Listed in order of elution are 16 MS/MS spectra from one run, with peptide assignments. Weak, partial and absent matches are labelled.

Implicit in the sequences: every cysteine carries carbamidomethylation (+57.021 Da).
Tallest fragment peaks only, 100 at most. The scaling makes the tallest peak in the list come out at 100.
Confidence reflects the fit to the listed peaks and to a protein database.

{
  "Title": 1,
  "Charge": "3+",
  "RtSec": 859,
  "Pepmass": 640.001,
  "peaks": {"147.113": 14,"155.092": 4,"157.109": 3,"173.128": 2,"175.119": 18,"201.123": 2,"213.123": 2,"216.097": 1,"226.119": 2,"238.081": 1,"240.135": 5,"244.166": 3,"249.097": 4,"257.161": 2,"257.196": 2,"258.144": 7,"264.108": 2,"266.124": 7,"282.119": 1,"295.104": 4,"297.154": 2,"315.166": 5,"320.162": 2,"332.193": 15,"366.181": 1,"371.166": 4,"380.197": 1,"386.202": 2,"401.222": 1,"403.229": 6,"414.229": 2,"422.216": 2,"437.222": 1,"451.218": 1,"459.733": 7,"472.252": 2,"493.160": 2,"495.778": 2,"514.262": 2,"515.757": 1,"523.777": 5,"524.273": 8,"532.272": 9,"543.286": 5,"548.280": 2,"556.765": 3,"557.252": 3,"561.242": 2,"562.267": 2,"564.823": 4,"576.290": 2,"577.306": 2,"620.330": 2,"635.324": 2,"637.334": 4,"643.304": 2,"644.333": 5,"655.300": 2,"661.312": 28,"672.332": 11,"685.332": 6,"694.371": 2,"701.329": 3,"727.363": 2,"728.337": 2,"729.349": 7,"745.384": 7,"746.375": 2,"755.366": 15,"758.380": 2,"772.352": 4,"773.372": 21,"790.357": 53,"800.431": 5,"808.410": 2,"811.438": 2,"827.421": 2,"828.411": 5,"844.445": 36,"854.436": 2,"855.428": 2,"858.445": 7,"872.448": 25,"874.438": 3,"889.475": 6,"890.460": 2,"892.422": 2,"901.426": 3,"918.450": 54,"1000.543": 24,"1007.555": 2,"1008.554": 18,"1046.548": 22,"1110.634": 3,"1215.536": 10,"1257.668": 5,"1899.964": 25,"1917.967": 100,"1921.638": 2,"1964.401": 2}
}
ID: unidentified

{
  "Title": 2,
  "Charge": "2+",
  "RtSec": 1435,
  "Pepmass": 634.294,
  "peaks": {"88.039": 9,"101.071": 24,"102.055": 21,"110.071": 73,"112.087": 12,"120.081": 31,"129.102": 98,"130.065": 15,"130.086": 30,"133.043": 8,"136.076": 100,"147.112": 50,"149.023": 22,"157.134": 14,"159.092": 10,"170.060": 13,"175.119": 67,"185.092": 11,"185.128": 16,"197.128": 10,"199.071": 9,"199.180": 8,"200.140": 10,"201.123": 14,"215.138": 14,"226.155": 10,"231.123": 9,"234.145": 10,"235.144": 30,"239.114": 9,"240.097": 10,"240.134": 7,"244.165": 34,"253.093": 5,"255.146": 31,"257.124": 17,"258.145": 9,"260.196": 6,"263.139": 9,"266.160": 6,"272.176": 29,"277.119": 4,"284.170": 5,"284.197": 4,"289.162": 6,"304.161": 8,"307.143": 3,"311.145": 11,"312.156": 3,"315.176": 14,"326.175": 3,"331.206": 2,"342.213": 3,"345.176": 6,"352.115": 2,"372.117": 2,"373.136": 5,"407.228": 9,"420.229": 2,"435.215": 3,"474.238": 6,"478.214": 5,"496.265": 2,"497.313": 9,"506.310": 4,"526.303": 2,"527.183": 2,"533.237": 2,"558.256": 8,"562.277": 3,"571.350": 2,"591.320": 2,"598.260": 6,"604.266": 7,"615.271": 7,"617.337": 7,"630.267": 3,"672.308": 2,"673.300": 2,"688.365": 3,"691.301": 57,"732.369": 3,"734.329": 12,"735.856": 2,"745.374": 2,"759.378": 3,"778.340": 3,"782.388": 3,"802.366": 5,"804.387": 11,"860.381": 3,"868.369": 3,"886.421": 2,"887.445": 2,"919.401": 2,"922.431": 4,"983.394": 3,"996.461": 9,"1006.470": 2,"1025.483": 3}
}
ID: no peptide assigned

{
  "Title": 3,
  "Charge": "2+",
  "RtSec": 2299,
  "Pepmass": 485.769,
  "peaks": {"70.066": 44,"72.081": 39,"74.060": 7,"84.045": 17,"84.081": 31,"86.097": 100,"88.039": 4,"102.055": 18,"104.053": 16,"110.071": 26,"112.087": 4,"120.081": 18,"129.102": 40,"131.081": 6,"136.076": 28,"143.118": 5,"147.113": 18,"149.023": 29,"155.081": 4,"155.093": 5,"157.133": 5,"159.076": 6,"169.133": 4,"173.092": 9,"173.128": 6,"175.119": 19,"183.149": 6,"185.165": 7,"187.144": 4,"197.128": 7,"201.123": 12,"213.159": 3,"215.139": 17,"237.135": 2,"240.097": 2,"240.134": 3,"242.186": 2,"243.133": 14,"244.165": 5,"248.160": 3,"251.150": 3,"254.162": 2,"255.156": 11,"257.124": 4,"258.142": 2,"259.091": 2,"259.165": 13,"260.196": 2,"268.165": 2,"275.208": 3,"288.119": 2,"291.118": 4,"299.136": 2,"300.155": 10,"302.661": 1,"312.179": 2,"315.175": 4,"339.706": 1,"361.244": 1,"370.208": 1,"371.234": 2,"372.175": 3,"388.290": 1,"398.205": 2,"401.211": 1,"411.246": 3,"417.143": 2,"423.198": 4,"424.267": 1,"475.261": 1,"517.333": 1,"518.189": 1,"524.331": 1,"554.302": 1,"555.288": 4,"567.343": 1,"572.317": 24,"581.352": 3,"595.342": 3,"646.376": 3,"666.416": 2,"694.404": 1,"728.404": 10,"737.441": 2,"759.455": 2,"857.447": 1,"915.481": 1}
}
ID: LEGVPSNVR
Confidence: 75%
What each peak is: 86.097 immonium L/I, 70.066 immonium P, 72.081 immonium V, 572.317 y5, 175.119 y1, 102.055 immonium E, 84.045 immonium E-H2O, 215.139 a2, 243.133 b2, 300.155 b3, 728.404 y7, 555.288 y5-NH3, 112.087 immonium R-NH3, 299.136 int(PSN), 398.205 int(VPSN), 554.302 y5-H2O, 857.447 y8, 475.261 y4

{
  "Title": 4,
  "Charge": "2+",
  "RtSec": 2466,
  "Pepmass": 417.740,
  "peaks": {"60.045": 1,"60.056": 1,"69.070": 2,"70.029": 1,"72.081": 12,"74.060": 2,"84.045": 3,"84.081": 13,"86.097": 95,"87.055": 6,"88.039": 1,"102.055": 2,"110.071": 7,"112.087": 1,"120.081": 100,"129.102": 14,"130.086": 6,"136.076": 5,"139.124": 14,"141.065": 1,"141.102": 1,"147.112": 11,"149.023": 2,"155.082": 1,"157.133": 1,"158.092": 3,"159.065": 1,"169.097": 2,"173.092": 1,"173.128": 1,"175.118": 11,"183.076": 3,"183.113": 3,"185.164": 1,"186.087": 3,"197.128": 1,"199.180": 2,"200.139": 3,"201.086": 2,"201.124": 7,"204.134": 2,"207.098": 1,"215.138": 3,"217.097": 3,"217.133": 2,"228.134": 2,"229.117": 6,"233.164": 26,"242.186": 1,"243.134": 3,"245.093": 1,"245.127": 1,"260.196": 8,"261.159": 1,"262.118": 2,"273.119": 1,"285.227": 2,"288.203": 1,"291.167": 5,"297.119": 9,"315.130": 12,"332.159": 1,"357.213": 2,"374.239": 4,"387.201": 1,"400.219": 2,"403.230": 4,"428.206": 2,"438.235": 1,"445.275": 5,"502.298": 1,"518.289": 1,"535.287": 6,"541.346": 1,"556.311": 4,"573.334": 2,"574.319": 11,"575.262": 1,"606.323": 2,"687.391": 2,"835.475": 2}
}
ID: FIEANLK
Confidence: 95%
Mods: none
Chemical formula: C39H63N9O11
Taxon: Schistosoma mansoni
Order not shown by the fragments: F1-I2
What each peak is: 120.081 immonium F, 86.097 immonium L/I, 233.164 a2, 129.102 y1-H2O, 84.081 immonium K-NH3, 315.130 int(EAN), 147.112 y1, 574.319 y5, 297.119 int(EAN-H2O), 260.196 y2, 87.055 immonium N, 130.086 y1-NH3, 445.275 y4, 374.239 y3, 556.311 y5-H2O, 183.076 int(EA-H2O), 186.087 int(AN), 200.139 int(NL-CO), 215.138 int(IE-CO), 84.045 immonium E-H2O, 243.134 int(IE), 158.092 int(AN-CO), 102.055 immonium E, 357.213 y3-NH3, 201.086 int(EA), 228.134 int(NL), 261.159 b2, 242.186 y2-H2O, 173.092 int(EA-CO)

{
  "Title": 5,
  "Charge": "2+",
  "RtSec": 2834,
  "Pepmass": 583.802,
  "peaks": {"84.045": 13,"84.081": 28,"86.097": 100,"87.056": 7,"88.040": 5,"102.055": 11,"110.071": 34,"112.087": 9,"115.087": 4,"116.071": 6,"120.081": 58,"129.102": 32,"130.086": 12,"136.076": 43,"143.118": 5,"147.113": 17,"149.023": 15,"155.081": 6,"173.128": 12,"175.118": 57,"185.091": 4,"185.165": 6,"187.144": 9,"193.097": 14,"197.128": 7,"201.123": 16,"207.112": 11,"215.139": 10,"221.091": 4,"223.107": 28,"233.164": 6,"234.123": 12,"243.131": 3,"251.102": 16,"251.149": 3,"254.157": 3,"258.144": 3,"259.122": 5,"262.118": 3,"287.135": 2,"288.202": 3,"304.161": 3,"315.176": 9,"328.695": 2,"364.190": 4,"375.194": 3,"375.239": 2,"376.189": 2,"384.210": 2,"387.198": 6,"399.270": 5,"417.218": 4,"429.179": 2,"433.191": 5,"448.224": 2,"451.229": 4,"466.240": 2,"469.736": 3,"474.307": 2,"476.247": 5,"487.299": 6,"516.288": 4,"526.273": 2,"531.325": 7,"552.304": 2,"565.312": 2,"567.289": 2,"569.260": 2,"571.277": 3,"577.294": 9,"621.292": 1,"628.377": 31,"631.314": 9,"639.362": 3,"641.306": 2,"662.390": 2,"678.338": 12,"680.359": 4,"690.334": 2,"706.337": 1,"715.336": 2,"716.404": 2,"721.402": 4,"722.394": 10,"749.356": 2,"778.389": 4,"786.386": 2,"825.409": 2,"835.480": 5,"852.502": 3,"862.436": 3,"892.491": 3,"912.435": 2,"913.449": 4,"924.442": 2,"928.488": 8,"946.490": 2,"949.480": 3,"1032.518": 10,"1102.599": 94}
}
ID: unidentified

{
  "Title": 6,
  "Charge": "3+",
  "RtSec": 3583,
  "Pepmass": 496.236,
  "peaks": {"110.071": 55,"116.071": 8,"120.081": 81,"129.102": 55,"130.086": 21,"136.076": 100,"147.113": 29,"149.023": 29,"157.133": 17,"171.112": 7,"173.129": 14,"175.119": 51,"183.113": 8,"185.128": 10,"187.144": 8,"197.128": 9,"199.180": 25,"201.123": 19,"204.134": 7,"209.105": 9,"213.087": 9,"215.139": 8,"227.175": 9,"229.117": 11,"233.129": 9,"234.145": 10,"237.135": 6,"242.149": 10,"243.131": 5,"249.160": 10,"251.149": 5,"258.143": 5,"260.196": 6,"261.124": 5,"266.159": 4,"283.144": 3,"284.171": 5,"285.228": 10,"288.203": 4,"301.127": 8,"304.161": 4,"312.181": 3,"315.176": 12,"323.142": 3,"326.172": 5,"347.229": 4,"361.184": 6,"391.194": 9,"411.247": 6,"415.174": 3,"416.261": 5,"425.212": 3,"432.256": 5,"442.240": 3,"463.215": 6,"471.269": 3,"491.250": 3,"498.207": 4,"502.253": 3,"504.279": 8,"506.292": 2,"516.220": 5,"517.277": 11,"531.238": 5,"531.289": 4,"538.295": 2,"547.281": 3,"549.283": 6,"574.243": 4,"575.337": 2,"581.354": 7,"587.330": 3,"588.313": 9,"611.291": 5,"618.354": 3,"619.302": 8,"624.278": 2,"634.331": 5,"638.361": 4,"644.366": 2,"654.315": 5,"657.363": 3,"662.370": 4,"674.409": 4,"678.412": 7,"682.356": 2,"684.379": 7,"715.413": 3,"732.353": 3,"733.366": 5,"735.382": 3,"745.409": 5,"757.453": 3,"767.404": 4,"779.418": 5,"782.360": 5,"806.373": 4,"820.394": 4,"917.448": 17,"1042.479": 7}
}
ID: NMAKPYYDITDR
Confidence: 55%
What each peak is: 136.076 immonium Y, 175.119 y1, 391.194 y3, 504.279 y4, 619.302 y5, 1042.479 y8, 782.360 y6

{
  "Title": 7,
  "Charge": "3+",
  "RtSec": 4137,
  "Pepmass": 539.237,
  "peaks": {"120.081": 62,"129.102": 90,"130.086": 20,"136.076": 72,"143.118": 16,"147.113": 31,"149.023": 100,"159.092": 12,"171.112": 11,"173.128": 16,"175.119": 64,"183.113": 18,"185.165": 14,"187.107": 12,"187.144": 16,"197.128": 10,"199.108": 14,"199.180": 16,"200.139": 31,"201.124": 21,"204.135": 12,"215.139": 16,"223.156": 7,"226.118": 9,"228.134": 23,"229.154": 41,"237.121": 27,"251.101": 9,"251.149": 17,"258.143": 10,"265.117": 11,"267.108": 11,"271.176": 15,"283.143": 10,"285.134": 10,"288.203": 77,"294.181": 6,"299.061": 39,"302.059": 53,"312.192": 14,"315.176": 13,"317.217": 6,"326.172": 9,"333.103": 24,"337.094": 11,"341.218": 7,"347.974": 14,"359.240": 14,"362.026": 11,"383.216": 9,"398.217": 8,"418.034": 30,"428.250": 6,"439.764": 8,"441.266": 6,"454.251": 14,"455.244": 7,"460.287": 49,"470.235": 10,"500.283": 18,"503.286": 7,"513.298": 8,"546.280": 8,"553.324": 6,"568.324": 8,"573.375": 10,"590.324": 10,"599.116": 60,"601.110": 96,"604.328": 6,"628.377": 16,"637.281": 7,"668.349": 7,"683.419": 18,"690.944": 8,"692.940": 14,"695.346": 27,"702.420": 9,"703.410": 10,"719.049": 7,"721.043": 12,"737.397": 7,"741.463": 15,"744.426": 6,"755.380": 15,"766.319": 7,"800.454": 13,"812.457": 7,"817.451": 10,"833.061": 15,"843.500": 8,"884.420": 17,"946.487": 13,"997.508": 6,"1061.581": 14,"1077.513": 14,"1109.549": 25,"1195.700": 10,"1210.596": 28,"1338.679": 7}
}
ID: none found

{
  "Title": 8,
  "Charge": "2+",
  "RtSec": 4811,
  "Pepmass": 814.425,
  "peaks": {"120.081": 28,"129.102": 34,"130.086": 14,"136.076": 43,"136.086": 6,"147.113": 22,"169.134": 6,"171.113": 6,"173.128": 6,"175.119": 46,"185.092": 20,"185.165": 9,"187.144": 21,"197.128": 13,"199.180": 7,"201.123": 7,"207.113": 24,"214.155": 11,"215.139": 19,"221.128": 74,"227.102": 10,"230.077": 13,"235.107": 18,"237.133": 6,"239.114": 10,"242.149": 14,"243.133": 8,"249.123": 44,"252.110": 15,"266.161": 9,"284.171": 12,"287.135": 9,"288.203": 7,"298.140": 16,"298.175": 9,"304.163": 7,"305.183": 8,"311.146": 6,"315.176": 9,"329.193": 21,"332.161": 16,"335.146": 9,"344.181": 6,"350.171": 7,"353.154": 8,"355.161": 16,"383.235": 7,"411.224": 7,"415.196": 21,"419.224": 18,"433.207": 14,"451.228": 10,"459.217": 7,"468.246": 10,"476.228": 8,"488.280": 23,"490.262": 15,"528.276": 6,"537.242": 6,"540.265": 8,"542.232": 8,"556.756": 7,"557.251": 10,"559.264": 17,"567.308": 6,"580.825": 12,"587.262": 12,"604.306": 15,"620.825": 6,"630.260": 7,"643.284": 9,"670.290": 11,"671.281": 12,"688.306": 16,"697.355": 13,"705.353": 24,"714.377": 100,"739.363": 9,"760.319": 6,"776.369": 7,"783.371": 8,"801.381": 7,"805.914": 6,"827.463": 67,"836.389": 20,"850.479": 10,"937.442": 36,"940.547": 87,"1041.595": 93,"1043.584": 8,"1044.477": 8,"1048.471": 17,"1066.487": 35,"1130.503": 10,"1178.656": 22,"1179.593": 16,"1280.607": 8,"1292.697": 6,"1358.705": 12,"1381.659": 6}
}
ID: none found

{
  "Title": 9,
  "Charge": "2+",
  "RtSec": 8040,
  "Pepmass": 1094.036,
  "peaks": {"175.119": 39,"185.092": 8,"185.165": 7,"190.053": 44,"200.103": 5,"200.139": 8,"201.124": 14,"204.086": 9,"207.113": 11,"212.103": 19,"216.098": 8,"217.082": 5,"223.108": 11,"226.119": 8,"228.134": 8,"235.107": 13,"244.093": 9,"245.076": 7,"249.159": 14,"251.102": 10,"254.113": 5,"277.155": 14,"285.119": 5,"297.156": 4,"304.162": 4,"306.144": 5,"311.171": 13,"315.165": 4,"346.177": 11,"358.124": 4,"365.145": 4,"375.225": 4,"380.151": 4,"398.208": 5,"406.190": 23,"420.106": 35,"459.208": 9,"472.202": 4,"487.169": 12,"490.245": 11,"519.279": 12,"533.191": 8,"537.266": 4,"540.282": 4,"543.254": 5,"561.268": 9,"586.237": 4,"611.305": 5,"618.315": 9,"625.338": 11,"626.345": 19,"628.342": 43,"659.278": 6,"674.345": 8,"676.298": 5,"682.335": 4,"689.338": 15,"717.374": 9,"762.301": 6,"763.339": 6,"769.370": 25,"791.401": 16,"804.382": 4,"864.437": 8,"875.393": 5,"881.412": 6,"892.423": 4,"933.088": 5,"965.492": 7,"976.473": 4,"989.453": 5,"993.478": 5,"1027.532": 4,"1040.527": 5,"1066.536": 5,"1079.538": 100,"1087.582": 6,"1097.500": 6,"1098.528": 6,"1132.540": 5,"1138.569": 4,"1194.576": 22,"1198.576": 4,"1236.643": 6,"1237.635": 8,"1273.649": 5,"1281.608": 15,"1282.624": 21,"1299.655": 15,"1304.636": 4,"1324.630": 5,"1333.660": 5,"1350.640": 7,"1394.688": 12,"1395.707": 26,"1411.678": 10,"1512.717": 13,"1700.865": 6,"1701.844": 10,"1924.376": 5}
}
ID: LYSFAQQNGVPNVSYISGDK
Confidence: 90%
Mods: none
Chemical formula: C98H147N25O32
Taxon: Schistosoma mansoni
Order not shown by the fragments: L1-Y2, S3-N8, G9-V10, P11-V13, S17-K20
What each peak is: 1079.538 y10, 769.370 y7, 406.190 y4, 249.159 a2, 277.155 b2, 311.171 int(VPN), 519.279 y5, 346.177 b3-H2O, 618.315 y12++, 561.268 int(PNVSY), 306.144 int(SFA), 540.282 y10++, 682.335 y6

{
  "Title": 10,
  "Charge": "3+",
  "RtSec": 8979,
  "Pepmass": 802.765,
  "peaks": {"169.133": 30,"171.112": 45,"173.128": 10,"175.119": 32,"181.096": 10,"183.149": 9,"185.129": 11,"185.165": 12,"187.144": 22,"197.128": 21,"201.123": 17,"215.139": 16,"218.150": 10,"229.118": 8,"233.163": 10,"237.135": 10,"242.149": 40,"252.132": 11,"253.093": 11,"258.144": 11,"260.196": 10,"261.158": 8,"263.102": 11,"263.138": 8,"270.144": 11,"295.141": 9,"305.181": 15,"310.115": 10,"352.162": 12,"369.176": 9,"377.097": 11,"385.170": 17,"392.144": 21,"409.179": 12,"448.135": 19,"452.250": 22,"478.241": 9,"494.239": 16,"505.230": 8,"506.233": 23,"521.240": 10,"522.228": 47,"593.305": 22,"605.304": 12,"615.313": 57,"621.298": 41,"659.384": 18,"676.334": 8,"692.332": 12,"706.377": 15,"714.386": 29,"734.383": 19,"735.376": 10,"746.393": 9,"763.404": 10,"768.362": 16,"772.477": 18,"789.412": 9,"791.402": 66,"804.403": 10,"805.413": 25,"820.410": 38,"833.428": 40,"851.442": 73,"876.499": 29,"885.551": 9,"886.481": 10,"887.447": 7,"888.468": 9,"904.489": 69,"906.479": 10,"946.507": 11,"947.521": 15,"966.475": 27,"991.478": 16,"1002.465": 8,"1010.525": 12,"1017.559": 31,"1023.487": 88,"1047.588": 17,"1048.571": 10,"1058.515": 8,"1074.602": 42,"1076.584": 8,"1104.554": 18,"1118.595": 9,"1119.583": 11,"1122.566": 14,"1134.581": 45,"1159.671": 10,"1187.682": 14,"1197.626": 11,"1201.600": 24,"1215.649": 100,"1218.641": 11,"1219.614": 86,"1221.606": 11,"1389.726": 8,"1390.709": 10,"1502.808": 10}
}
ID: LGLPTADHVLGLPVGNHVYFSAK at M+1
Confidence: 90%
Mods: none
Chemical formula: C112H173N29O30
Order not shown by the fragments: L1-G2, L3-H8, P13-N16, A22-K23
What each peak is: 851.442 y7, 904.489 b9, 615.313 y5, 522.228 int(PTADH), 171.112 b2, 1074.602 b11, 621.298 int(PTADHV), 833.428 y7-H2O, 1017.559 b10, 714.386 y6, 876.499 a9, 805.413 b8, 1201.600 y11-NH3, 452.250 y4, 1104.554 y10-NH3, 385.170 int(PTAD), 201.123 y2-NH3, 305.181 y3, 1187.682 b12, 352.162 int(DHV), 252.132 int(PTA-H2O), 1218.641 y11, 270.144 int(PTA), 886.481 b9-H2O, 218.150 y2

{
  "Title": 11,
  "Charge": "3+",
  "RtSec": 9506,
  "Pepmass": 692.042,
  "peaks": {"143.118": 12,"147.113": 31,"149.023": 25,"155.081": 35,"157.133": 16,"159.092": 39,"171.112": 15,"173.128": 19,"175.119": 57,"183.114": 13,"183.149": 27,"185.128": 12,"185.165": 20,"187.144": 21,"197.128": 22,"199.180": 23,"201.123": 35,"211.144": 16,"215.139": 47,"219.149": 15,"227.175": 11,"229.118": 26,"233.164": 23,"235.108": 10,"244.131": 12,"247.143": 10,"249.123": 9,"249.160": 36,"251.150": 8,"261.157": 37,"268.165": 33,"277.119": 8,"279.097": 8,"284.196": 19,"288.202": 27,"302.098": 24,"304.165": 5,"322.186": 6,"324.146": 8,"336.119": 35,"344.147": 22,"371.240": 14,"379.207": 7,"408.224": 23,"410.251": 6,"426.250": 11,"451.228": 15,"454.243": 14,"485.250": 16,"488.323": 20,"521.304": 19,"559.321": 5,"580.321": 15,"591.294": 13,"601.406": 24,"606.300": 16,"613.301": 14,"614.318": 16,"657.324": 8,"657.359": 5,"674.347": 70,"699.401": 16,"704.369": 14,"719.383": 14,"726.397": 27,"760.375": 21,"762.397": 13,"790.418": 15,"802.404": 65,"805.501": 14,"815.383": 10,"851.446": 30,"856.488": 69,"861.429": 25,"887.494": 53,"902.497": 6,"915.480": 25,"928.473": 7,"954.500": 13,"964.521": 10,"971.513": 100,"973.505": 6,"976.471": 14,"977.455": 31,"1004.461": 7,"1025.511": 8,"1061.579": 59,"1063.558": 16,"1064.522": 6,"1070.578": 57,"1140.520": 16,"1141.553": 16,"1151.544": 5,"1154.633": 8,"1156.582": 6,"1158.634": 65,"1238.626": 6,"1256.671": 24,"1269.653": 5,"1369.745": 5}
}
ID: unidentified

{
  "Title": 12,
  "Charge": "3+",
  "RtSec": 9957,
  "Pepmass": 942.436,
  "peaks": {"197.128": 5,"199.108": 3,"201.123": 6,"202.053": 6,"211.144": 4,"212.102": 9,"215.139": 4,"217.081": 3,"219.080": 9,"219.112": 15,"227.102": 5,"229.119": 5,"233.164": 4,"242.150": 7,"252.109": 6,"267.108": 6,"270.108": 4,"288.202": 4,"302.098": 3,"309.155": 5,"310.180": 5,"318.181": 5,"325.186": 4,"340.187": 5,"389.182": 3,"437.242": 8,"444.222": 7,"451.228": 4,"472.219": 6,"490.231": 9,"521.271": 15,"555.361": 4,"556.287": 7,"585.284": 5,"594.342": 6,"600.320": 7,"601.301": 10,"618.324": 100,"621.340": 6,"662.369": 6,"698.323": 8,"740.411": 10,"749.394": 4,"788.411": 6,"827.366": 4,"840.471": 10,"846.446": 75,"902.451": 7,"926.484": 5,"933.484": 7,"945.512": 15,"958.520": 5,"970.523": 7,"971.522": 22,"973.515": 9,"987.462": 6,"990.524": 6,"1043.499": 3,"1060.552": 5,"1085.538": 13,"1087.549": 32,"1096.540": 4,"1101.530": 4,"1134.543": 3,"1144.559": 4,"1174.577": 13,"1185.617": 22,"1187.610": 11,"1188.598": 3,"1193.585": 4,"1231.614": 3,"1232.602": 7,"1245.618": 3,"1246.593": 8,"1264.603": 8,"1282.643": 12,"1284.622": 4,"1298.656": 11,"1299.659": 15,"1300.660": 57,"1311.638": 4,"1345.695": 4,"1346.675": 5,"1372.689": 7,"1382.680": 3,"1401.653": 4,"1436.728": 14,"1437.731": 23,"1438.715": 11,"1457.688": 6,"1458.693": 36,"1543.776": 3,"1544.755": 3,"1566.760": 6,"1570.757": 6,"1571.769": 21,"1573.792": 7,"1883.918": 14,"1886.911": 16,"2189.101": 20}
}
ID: no reliable match
Part of the spectrum fits: FAVEHNVDMVFASFIR (2+), giving 219.112 b2, 288.202 y2, 318.181 b3, 698.323 b6, 740.411 y6, 970.523 y8, 1085.538 y9, 1298.656 y11

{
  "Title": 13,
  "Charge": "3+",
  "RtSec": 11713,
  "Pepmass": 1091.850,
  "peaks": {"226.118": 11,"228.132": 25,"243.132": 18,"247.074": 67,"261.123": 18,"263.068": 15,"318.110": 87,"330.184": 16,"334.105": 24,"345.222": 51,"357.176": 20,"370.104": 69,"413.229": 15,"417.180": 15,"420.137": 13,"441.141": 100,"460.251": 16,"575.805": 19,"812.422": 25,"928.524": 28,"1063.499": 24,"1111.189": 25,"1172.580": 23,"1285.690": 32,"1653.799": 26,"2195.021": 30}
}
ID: unassigned
Part of the spectrum fits: DMAVATGGIVFGDEADM[Oxidation]YKLEDVQLQDLGR (3+), giving 247.074 b2, 318.110 b3, 345.222 y3, 417.180 b4, 460.251 y4, 928.524 y8

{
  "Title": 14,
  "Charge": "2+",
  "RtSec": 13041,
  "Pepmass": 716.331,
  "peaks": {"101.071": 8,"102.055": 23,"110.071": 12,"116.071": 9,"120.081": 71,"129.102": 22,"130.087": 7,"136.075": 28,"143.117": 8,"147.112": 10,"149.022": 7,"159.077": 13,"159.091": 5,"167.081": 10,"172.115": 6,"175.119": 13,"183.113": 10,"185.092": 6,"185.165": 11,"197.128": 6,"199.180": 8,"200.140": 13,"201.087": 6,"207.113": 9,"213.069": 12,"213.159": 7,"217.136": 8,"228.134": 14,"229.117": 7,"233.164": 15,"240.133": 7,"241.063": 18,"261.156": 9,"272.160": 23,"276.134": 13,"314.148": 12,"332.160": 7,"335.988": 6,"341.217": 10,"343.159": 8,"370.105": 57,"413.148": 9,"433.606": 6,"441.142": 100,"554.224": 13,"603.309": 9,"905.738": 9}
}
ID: none found

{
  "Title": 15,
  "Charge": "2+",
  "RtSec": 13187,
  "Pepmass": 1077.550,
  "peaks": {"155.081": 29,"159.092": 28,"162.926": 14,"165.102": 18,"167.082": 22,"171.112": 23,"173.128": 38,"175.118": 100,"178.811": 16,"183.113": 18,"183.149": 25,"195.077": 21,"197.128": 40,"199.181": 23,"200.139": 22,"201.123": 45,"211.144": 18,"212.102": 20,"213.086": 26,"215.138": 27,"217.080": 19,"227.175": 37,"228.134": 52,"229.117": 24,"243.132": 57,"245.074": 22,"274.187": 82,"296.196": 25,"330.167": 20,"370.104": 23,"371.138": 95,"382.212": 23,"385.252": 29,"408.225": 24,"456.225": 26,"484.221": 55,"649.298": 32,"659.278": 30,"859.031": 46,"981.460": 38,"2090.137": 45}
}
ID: unassigned

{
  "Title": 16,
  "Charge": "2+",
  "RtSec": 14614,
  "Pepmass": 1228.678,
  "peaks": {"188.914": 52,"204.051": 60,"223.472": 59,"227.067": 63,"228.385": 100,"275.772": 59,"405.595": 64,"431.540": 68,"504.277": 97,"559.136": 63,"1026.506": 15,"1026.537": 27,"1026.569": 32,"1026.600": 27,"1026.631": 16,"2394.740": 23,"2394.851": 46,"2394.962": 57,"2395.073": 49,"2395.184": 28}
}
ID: no confident match

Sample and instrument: Sample species: Schistosoma mansoni. The study maps the proteins of the esophagus and gut of adult Schistosoma mansoni to find vaccine candidates targeted by protective immunity. Dissected esophageal fragments and male heads were compared by shotgun proteomics with the posterior third of the male body, used as a reference proteome for relative quantification. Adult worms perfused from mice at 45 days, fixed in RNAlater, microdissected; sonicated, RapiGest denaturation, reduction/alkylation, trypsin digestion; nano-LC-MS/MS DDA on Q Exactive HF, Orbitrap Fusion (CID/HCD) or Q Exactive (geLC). The sample: material: male head; time: adult, 45 days after mouse infection; sex: male. Protease: trypsin.